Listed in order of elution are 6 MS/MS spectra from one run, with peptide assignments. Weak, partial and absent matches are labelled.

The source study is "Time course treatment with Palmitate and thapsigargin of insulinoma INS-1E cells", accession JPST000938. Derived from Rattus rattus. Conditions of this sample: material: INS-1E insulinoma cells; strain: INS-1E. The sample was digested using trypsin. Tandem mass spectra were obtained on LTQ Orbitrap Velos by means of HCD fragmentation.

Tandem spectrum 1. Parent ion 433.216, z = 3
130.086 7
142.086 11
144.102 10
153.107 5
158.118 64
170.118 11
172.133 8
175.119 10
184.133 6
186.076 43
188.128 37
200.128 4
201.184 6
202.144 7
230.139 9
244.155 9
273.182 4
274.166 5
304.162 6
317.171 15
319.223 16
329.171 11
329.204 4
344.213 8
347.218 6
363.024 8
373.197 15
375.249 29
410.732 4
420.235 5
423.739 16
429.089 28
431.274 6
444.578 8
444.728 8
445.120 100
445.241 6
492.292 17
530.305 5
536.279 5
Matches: unidentified

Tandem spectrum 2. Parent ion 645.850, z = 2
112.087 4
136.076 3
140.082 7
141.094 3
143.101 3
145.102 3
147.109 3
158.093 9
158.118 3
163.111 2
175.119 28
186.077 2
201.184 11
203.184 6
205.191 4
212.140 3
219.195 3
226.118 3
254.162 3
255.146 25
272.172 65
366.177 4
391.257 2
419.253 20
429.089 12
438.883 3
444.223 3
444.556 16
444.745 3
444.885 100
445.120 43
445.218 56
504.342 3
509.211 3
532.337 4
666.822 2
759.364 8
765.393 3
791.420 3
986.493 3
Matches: no confident match

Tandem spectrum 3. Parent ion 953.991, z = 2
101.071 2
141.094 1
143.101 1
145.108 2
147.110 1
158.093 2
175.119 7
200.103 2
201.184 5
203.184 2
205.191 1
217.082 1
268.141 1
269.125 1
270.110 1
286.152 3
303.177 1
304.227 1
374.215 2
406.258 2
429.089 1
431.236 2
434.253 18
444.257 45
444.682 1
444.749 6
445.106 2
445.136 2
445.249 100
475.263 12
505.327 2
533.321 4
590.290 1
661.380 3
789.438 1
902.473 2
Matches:
1. (+304.21)-EVQQSEAQIDTAQR	99%
Elemental formula: C71[13C]7H131N24[15N]O30
Marked peaks: 434.253 -> b1, 475.263 -> y4, 175.119 -> y1, 533.321 -> b2, 661.380 -> b3, 286.152 -> y2-NH3, 406.258 -> a1, 101.071 -> Q immonium, 505.327 -> a2, 902.473 -> y8, 158.093 -> y1-NH3, 374.215 -> y3, 590.290 -> y5, 303.177 -> y2, 789.438 -> b4

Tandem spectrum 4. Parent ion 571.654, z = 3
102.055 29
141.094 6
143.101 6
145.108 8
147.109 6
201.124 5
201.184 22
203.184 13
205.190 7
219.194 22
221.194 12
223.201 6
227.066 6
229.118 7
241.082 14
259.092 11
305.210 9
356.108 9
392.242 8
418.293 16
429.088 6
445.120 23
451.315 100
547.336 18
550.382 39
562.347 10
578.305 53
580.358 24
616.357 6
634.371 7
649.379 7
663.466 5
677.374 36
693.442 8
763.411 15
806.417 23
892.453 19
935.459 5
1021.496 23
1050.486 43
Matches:
1. (+304.21)-SGEVEEDLVK(+304.21)	99%
Elemental formula: C60[13C]14H125N17[15N]2O26
Marked peaks: 451.315 -> y1, 578.305 -> b3, 1050.486 -> b7, 550.382 -> y2, 677.374 -> b4, 102.055 -> E immonium, 806.417 -> b5, 241.082 -> int(EE-H2O), 259.092 -> int(EE), 305.210 -> tag ion, 392.242 -> b1, 229.118 -> int(EV), 649.379 -> a4, 663.466 -> y3, 201.124 -> int(EV-CO), 935.459 -> b6

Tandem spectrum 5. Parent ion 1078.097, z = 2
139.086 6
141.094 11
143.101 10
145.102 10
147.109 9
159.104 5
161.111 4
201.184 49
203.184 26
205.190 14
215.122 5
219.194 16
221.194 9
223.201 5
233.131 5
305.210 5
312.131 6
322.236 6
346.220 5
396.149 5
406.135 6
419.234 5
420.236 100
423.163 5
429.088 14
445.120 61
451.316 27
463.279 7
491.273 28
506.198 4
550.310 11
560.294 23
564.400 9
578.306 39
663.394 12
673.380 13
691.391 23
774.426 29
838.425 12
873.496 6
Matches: unassigned

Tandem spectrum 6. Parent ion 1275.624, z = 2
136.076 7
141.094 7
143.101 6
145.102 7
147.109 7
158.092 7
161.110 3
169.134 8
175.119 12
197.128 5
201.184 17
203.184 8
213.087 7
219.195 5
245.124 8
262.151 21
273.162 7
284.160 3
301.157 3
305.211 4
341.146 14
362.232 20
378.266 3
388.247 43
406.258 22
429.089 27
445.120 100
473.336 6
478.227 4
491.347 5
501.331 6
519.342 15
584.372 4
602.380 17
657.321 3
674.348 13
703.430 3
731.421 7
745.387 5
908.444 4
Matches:
1. (+304.21)-TLM(+15.99)EPDQYSLGSYAPVSESR	90%
Elemental formula: C103[13C]7H172N27[15N]O39S
Marked peaks: 406.258 -> b1, 262.151 -> y2, 602.380 -> b3-CH4SO, 519.342 -> b2, 341.146 -> int(PDQ), 674.348 -> y6, 175.119 -> y1, 245.124 -> y2-NH3, 136.076 -> Y immonium, 158.092 -> y1-NH3, 731.421 -> b4-CH4SO, 501.331 -> b2-H2O, 491.347 -> a2, 745.387 -> y7, 305.211 -> tag ion, 908.444 -> y8, 478.227 -> y4, 657.321 -> y6-NH3, 378.266 -> a1, 284.160 -> int(PVS)